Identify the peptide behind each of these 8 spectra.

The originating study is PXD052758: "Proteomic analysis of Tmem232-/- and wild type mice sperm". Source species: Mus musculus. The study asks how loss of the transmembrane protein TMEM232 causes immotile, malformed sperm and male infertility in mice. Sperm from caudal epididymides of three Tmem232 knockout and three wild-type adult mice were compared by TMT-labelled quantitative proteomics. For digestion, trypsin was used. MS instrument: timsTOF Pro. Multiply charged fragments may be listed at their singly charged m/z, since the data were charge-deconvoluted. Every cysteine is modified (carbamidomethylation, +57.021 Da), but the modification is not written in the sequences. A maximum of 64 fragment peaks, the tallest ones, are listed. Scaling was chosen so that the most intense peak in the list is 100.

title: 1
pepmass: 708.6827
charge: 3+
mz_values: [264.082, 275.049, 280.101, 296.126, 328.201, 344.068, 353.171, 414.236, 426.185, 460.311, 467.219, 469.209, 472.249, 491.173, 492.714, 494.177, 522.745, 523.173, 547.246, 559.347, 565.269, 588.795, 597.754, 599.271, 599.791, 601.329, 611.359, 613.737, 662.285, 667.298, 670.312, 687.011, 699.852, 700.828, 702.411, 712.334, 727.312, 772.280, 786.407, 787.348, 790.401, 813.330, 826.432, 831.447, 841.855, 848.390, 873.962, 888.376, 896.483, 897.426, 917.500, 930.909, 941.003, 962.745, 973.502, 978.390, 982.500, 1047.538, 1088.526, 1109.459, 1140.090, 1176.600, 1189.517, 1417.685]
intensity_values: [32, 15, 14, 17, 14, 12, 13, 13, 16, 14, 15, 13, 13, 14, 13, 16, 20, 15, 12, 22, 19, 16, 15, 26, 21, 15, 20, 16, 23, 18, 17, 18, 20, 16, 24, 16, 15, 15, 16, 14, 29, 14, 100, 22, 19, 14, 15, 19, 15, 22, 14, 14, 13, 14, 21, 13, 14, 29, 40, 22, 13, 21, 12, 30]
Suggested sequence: CMAQNHPGVNVDELGQKVK, 90%
Modified residues: only the fixed ones
Elemental formula: C88H146N28O29S2
Backbone bonds with an ion: 4 of 18
Stretches of unproven order: M2-Q4, N5-N10, V11-D12, E13-K19
Annotated peaks:
982.500	y18 2+
491.173	b4
1109.459	b10
662.285	b12 2+
973.502	y18-H2O 2+
978.390	b9-NH3
264.082	a2

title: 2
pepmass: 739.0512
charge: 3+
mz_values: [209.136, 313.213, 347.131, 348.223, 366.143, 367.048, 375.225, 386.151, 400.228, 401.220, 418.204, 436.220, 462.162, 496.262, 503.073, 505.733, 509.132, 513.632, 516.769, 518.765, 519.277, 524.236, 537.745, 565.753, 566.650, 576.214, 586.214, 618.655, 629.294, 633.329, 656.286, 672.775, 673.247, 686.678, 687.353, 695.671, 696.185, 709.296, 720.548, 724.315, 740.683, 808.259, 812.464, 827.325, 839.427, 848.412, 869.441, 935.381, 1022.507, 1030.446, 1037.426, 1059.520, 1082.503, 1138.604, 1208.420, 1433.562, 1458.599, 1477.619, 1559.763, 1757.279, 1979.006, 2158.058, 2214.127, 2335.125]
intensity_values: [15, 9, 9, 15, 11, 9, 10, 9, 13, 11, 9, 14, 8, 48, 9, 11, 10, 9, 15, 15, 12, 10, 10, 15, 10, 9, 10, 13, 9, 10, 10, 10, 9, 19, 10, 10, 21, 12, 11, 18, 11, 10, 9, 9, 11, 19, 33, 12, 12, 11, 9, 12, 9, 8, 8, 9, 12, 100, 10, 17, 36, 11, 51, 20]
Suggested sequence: HVIQTLSQEFALSQHPHSR, 90%
Modified residues: none
Elemental formula: C97H151N31O29
Backbone bonds with an ion: 5 of 18
Stretches of unproven order: H1-V2, I3-Q4, T5-F10, A11-L12, S13-H15, P16-R19
Annotated peaks:
496.262	y4
848.412	y7
516.769	y9 2+
869.441	y15 2+
1979.006	y17

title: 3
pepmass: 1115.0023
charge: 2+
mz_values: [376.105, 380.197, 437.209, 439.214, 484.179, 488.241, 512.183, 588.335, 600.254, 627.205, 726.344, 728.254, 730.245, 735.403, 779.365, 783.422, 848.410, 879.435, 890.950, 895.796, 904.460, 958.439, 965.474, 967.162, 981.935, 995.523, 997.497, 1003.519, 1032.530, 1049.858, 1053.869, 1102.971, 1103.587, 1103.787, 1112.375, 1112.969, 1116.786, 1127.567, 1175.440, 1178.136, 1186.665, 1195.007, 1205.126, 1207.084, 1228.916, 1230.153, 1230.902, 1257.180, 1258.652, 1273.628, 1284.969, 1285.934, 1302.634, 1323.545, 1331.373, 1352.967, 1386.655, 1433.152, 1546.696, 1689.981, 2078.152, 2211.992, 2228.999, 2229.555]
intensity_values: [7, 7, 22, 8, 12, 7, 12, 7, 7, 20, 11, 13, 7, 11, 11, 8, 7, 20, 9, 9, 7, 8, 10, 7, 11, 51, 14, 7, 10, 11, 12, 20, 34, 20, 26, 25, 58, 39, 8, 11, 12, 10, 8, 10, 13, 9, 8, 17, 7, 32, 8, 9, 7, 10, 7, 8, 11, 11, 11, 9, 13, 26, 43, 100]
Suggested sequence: M(+15.99)SNYDTDLFMPYFEAIQK, 90%
Modified residues: oxidation on M1
Elemental formula: C101H145N21O32S2
Backbone bonds with an ion: 7 of 17
Stretches of unproven order: M1-Y4, D7-L8, F9-M10, P11-Y12, E14-K18
Annotated peaks:
588.335	y5
735.403	y6
995.523	y8
1273.628	y10
512.183	b4
627.205	b5
728.254	b6
2228.999	precursor

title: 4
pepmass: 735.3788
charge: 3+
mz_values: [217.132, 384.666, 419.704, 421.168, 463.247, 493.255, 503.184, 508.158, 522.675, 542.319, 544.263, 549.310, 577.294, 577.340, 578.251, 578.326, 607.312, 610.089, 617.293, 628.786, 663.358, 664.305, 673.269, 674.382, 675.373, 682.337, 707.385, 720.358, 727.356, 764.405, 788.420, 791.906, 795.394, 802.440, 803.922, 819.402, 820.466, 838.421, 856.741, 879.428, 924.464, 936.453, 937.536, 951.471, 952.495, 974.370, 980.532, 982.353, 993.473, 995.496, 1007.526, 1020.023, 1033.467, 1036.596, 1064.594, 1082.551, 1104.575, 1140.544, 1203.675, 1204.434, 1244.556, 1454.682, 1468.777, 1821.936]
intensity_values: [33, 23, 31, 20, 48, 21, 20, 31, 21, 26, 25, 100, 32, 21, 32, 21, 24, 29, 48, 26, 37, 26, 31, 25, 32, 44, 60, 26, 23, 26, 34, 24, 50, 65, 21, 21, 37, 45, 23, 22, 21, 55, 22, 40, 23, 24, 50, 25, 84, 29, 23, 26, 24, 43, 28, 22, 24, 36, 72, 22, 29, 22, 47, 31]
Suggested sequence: MLINQHTLLFGGDTNPAHPK, 90%
Modified residues: none
Elemental formula: C98H154N28O28S
Backbone bonds with an ion: 8 of 19
Stretches of unproven order: M1-T7, P16-K20
Annotated peaks:
549.310	y5
663.358	y6
764.405	y7
879.428	y8
936.453	y9
993.473	y10
1140.544	y11
838.421	b7
1064.594	b9
720.358	b6-NH3
819.402	b15-H2O 2+
1036.596	a9
493.255	internal-INQH

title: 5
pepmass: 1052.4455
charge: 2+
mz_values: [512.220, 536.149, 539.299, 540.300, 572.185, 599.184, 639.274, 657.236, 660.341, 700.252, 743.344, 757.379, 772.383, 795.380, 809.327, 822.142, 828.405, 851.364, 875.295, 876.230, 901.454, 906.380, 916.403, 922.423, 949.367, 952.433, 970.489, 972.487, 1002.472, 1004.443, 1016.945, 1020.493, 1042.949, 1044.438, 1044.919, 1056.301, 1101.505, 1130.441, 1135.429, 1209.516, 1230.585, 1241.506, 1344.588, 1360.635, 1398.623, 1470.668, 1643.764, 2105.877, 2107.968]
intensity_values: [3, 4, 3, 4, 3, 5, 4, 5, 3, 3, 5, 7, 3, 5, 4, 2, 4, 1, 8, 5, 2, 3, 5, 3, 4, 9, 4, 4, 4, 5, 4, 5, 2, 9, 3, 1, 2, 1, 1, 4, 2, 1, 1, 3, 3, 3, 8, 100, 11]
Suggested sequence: DCADHFEQMAAASMHQVR, 90%
Modified residues: only the fixed ones
Elemental formula: C85H130N28O29S3
Backbone bonds with an ion: 6 of 17
Stretches of unproven order: D1-H5, F6-E7, Q8-M9, S13-M14, H15-R18
Annotated peaks:
539.299	y4
757.379	y6
828.405	y7
970.489	y9
599.184	b5
875.295	b7

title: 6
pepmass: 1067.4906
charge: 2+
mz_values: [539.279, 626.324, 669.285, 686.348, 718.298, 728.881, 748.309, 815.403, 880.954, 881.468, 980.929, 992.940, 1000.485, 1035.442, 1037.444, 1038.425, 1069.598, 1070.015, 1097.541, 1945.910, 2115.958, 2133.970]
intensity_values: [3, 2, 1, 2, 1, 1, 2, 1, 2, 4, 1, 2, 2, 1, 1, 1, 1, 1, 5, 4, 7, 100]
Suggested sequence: STDFGHTYQPWQFFASSK, 90%
Modified residues: none
Elemental formula: C100H132N24O29
Backbone bonds with an ion: 5 of 17
Stretches of unproven order: S1-T2, D3-Q9, W11-Q12, F14-K18
Annotated peaks:
539.279	y5
686.348	y6
1000.485	y8
1097.541	y9
1945.910	y16
1037.444	b9
2133.970	precursor

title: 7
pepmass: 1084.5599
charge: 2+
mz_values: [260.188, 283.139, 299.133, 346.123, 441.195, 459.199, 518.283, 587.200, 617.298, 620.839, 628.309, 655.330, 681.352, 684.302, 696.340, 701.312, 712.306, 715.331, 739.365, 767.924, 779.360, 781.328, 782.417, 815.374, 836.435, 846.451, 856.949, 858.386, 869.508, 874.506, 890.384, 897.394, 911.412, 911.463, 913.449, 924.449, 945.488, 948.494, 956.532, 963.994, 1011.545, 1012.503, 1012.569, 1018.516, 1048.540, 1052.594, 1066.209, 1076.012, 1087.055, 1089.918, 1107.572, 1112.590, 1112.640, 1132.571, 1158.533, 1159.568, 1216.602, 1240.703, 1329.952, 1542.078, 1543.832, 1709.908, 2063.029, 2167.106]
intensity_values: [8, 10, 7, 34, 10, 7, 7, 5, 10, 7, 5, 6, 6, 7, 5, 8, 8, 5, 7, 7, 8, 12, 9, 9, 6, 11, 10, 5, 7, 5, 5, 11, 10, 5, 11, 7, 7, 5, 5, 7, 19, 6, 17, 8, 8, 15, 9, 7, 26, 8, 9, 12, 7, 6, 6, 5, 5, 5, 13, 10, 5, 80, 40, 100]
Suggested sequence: ESEIPASTIQTPSYGFSLLK, 90%
Modified residues: none
Elemental formula: C98H154N22O33
Backbone bonds with an ion: 6 of 19
Stretches of unproven order: E1-E3, P5-T8, P12-K20
Annotated peaks:
1011.545	y9
1112.590	y10
620.839	y11 2+
1709.908	y16
346.123	b3
459.199	b4
815.374	b8
846.451	y16-H2O 2+
441.195	b4-H2O

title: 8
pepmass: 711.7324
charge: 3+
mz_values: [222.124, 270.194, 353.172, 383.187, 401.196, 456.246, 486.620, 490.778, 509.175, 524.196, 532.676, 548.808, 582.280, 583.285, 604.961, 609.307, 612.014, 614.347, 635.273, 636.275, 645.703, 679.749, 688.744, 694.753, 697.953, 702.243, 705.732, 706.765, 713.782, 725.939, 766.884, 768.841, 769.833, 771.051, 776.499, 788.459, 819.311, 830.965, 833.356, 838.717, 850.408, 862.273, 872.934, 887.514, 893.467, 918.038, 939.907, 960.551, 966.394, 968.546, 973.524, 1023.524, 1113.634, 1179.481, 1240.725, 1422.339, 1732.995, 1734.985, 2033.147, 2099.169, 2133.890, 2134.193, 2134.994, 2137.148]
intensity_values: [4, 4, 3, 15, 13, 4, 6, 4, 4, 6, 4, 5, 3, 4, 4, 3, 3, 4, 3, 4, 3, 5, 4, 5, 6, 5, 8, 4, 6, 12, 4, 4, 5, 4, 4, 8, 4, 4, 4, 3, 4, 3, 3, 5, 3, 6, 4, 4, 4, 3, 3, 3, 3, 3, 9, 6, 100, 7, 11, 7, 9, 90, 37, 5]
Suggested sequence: TPTTPGQPLKPQVITTPTQK, 90%
Modified residues: none
Elemental formula: C95H161N25O30
Backbone bonds with an ion: 8 of 19
Stretches of unproven order: T1-P2, P5-Q7, P8-L9, K10-Q12, I14-T16, P17-K20
Annotated peaks:
788.459	y7
887.514	y8
1240.725	y11
725.939	y13 2+
1732.995	y16
612.014	y17 3+
645.703	y18 3+
401.196	b4
893.467	b9
830.965	b16 2+
456.246	y4-NH3
383.187	b4-H2O
705.732	precursor-H2O 3+